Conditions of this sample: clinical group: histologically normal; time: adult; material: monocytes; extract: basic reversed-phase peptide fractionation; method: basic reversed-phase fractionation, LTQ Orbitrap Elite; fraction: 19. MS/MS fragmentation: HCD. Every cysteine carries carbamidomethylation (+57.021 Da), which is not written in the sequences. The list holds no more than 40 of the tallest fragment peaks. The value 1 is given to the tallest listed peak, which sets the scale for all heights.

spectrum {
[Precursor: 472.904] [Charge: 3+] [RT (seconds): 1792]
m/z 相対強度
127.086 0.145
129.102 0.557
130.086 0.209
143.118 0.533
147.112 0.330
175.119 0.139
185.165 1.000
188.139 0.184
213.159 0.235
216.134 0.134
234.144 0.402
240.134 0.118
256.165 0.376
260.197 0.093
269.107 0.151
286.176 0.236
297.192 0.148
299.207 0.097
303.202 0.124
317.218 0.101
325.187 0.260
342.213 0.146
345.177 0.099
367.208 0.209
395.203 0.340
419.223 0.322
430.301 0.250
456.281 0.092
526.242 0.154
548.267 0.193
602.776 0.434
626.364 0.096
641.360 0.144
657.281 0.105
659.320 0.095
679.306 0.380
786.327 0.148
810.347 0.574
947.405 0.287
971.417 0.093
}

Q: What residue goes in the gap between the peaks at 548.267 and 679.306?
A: With a residue mass of 131.040, methionine (M) matches the gap of 131.039.

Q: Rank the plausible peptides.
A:
1. VLSGLHMMEGQSK [confident, 99%]

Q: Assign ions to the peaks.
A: [(129.102, "y1-H2O"), (130.086, "y1-NH3"), (147.112, "y1"), (185.165, "a2"), (213.159, "b2"), (216.134, "y2-H2O"), (234.144, "y2"), (269.107, "int HM"), (345.177, "y3-NH3"), (395.203, "int SGLH"), (419.223, "y4"), (548.267, "y5"), (602.776, "y11++"), (659.320, "y12++"), (679.306, "y6"), (810.347, "y7"), (947.405, "y8")]

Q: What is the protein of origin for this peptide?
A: ADP-dependent glucokinase (ADPGK, Q9BRR6), residues 259 to 271.